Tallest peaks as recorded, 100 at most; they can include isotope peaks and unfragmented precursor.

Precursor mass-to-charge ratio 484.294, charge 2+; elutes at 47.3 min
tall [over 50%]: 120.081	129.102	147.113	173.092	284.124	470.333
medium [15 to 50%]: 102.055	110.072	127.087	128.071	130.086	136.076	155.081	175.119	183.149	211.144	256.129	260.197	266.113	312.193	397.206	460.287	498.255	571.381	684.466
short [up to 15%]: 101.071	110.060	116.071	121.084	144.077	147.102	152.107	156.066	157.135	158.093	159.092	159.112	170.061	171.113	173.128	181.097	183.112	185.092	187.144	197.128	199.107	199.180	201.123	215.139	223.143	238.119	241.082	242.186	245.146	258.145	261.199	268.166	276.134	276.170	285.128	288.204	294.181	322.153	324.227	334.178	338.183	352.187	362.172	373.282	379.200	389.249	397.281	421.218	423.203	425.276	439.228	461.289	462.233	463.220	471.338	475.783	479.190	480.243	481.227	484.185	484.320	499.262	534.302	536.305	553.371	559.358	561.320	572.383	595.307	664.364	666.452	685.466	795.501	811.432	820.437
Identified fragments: {"147.11": "y1 +K", "260.20": "y2 +I", "373.28": "y3 +L", "470.33": "y4 +P", "571.38": "y5 +T", "684.47": "y6 +L", "156.07": "b1 +(+26)-E", "284.12": "b2 +Q", "397.21": "b3 +L", "498.26": "b4 +T", "595.31": "b5 +P", "129.10": "y1-18", "130.09": "y1-17", "242.19": "y2-18", "553.37": "y5-18", "666.45": "y6-18", "795.50": "y7-17", "266.11": "b2-18", "379.20": "b3-18", "480.24": "b4-18", "481.23": "b4-17", "128.07": "a1", "256.13": "a2", "475.78": "precursor-17^2+", "294.18": "int. LTP-18", "312.19": "int. LTP", "324.23": "int. PLI", "425.28": "int. LTPL", "101.07": "Q immonium", "102.06": "E immonium", "261.20": "y2 isotope", "285.13": "b2 isotope", "471.34": "y4 isotope", "499.26": "b4 isotope", "572.38": "y5 isotope", "685.47": "y6 isotope"}
Sequence: (+26)-EQLTPLIK, 0.90
Mods: an acetaldehyde adduct on the N-terminus
Bonds covered: 7 of 7
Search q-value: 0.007
Taxon: Homo sapiens
Observed mass: 966.573 Da
Order not shown by the fragments: none

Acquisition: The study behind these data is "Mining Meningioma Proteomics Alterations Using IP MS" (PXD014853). The sample derives from Homo sapiens. Conditions of this sample: material: brain tumor tissue lysate; treatment: immunoprecipitation with anti-ANXA2 antibody; extract: ANXA2 immunoprecipitate, SDS-PAGE separated. Proteins were digested with trypsin. These are HCD spectra acquired on Q Exactive.